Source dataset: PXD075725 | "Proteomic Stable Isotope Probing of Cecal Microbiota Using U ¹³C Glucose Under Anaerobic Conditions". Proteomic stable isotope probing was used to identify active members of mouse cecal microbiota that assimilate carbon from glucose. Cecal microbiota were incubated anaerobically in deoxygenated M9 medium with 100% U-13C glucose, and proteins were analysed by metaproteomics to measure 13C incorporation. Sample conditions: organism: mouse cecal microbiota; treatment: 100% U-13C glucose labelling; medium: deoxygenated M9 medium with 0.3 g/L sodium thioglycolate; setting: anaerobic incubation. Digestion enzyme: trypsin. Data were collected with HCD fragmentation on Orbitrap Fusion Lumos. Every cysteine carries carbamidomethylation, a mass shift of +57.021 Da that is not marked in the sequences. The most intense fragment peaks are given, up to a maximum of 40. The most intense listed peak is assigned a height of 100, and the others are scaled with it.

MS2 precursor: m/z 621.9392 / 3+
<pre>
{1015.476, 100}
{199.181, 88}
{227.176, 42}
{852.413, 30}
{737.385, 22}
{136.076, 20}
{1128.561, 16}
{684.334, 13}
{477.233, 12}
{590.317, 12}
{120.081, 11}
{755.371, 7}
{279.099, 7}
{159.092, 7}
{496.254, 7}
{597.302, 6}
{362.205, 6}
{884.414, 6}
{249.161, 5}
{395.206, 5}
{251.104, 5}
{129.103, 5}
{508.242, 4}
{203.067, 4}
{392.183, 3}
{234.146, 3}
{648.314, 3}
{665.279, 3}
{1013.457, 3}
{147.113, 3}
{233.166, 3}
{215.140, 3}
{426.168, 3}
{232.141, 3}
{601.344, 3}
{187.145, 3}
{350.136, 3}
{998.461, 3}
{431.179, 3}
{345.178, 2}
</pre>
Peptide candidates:
* SDIDYAWEEASTTYGR - confident, 99%
Formula: C81H114N20O31; Monoisotopic mass: 1862.7959 Da; Precursor mass error: -0.1 ppm; Explained intensity: 18%; Bond coverage: 11 of 15; Stretches of unproven order: S1-D2, I3-D4, Y5-A6, G15-R16
Peaks accounted for:
immonium Y: 136.08
immonium W: 159.09
b2: 203.07
y2: 232.14
y3: 395.21
b4: 431.18
y4: 496.25
y5: 597.30
b6: 665.28
y6: 684.33
y7: 755.37
y8: 884.41
y9: 1013.46
Another precursor seems to contribute: ILYDFLDQSK (2+), giving y1 147.11, b2 227.18, y2 234.15, y3 362.21, y4 477.23, y5 590.32, y6 737.39, y7 852.41, y8 1015.48, y9 1128.56